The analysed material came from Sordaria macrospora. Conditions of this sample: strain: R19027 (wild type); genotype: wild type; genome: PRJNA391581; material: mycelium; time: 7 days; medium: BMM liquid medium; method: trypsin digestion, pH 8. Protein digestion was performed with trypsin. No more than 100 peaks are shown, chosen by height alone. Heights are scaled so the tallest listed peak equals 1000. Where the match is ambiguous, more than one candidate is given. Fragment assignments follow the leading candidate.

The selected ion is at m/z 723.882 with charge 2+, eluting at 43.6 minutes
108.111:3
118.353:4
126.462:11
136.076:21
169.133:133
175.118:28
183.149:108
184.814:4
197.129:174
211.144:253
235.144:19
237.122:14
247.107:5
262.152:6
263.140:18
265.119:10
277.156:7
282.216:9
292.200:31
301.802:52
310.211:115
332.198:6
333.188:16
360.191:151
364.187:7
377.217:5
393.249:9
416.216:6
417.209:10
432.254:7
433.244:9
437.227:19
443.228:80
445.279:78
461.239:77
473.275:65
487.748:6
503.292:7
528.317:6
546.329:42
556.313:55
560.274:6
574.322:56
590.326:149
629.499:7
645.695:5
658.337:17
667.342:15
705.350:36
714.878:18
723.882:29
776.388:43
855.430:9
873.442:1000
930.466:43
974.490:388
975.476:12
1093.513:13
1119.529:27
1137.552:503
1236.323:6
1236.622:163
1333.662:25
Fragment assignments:
m/z 175.118: y(1)
m/z 262.152: y(2)
m/z 333.188: y(3)
m/z 432.254: y(4)
m/z 503.292: y(5)
m/z 590.326: y(6)
m/z 705.350: y(7)
m/z 776.388: y(8)
m/z 873.442: y(9)
m/z 437.227: y(9)^2
m/z 974.490: y(10)
m/z 487.748: y(10)^2
m/z 1137.552: y(11)
m/z 1236.622: y(12)
m/z 1333.662: y(13)
m/z 667.342: y(13)^2
m/z 211.144: b(2)
m/z 310.211: b(3)
m/z 473.275: b(4)
m/z 574.322: b(5)
m/z 855.430: y(9)-H2O
m/z 560.274: y(11)-H2O^2
m/z 658.337: y(13)-H2O^2
m/z 292.200: b(3)-H2O
m/z 556.313: b(5)-H2O
m/z 183.149: a(2)
m/z 282.216: a(3)
m/z 445.279: a(4)
m/z 546.329: a(5)
m/z 714.878: p-H2O^2
m/z 723.882: p^2
m/z 169.133: int. PV-CO
m/z 197.129: int. PV
m/z 235.144: int. VY-CO
m/z 237.122: int. YT-CO
m/z 247.107: int. YT-H2O
m/z 263.140: int. VY
m/z 265.119: int. YT
m/z 360.191: int. PVY
m/z 364.187: int. VYT
m/z 461.239: int. PVYT
m/z 136.076: imm(Y)
Best match: LPVYTPADSAVASR
Estimated confidence: very strong
Alternatives: n/a
PTMs: none | Formula: C64H103N17O21 | Calculated mass: 1445.7514 Da | Bond coverage: 13 of 13 | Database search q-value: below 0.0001 | Species: Sordaria macrospora | Observed mass: 1445.749 Da | Specificity: one end was not made by the enzyme | Order not shown by the fragments: none